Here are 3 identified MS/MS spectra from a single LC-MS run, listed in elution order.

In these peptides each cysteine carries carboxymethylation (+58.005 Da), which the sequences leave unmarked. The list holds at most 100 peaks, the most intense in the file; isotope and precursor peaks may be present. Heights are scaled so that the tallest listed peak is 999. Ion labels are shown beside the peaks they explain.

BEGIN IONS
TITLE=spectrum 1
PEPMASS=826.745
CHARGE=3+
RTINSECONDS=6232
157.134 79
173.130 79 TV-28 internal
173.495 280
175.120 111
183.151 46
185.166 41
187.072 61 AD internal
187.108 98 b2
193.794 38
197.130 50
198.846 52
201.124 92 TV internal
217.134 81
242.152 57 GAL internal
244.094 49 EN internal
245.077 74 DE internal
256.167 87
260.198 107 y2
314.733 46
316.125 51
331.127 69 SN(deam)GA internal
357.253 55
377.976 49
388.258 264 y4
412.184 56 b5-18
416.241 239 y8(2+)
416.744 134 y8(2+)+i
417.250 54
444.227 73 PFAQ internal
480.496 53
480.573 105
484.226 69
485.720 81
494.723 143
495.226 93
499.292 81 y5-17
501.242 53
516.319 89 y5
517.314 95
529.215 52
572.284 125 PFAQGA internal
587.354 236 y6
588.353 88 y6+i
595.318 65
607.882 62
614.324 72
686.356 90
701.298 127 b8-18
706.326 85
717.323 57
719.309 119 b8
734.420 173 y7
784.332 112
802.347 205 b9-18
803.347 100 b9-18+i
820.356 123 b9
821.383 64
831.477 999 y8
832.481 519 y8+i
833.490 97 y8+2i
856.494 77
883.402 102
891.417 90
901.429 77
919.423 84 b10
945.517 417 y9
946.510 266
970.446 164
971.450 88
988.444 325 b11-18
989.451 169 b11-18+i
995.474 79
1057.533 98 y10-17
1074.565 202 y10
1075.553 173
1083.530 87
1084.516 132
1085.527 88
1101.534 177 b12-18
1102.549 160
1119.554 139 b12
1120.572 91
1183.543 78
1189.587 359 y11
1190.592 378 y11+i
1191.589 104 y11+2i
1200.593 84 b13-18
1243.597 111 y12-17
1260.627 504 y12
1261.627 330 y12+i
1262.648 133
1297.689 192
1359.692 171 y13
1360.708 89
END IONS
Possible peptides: {"VSN(deam)GAGTMTVSLVADENPFAQGALK": "90%"}
Calculated monoisotopic mass: 2477.2108 Da
Bonds covered: 15 of 24
Order taken from the database: V1-S2, N3-M8, S11-L12, G22-A23, L24-K25

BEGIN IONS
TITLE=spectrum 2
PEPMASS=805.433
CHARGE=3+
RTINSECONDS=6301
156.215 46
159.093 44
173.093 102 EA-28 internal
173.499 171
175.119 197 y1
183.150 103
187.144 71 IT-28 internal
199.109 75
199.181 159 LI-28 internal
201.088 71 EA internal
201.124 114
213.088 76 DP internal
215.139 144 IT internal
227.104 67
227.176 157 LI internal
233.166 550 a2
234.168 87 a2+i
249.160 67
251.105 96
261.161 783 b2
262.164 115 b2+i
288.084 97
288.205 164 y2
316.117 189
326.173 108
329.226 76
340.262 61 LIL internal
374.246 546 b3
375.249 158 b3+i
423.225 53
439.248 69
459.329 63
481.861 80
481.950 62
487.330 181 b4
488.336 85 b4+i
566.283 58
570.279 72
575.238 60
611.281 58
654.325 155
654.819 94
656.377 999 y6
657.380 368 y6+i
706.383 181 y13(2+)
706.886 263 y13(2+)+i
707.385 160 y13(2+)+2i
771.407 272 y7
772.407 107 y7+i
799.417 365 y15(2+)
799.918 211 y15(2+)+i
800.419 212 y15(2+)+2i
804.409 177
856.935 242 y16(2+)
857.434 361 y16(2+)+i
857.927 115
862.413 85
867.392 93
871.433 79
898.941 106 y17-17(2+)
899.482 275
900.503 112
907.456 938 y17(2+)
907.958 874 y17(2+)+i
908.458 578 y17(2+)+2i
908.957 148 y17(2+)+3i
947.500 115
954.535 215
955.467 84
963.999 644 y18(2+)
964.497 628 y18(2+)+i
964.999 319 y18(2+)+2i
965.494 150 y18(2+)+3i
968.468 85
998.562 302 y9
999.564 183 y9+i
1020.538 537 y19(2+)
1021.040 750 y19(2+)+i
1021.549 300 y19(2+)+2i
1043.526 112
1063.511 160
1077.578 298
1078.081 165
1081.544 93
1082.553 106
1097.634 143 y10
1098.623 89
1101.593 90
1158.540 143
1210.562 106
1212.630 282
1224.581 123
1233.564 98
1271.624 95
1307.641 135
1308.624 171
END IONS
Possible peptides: {"FLILITDGEAQDVVKDPAEALR via the M+1 peak": "90%"}
Calculated monoisotopic mass: 2412.2900 Da
Bonds covered: 13 of 21
Order taken from the database: F1-L2, G8-E9, A10-D12, V14-K15, P17-A20

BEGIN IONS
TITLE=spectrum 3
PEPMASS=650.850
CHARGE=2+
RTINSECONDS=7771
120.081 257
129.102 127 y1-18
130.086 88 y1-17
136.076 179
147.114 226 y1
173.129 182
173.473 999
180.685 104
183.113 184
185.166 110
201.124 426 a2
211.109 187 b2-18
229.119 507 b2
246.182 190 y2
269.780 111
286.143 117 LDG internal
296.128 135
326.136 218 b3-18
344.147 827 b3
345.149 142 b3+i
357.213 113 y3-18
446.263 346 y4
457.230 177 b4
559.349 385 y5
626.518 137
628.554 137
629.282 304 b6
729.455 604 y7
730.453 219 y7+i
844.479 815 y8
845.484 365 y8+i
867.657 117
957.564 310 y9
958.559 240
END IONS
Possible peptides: {"(fo)-SLDLDGIIAEVK": "85%"}
Calculated monoisotopic mass: 1299.6922 Da
Bonds covered: 9 of 11
Order taken from the database: S1-L2, A9-E10

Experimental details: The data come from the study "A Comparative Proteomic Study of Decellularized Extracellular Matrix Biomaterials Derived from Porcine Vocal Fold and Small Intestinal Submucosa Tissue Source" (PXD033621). Biological source: Sus scrofa. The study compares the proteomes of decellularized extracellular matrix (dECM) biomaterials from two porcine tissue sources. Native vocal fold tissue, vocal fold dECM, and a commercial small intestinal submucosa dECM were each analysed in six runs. Digestion was done with trypsin. These spectra were measured on Orbitrap Fusion.